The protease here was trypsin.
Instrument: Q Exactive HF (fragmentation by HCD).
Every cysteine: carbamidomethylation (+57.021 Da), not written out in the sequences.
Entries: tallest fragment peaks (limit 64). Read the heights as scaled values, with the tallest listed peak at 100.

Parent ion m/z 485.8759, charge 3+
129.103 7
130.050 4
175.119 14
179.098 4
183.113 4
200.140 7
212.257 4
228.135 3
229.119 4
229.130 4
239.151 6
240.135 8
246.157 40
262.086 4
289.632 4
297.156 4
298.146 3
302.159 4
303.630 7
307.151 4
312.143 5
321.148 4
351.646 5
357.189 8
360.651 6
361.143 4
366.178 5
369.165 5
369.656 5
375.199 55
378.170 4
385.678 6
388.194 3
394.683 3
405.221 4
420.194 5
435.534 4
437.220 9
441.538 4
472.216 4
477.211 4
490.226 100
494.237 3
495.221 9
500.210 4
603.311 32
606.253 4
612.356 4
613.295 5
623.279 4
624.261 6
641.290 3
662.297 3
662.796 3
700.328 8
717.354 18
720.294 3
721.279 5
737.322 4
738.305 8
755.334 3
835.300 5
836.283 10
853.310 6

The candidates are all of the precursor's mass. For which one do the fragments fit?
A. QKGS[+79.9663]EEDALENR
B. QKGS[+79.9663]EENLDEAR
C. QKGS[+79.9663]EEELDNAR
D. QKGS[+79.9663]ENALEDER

Answer: B, QKGS[+79.9663]EENLDEAR. The counts of b and y ions that match are 2 for A, 8 for B, 3 for C and 1 for D.

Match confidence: 99%
Fragment matches: 175.119 y1 | 179.098 y3-H2O 2+ | 200.140 internal NL-CO | 228.135 internal NL | 229.119 internal LD | 229.130 y2-NH3 | 239.151 b2-H2O | 240.135 b2-NH3 | 246.157 y2 | 297.156 b3-NH3 | 302.159 y5 2+ | 321.148 b6-H3PO4 2+ | 357.189 y3-H2O | 375.199 y3 | 378.170 b7-H3PO4 2+ | 472.216 y4-H2O | 490.226 y4 | 603.311 y5 | 641.290 b6-H3PO4 | 700.328 y6-NH3 | 717.354 y6 | 755.334 b7-H3PO4 | 835.300 b7-H2O | 836.283 b7-NH3 | 853.310 b7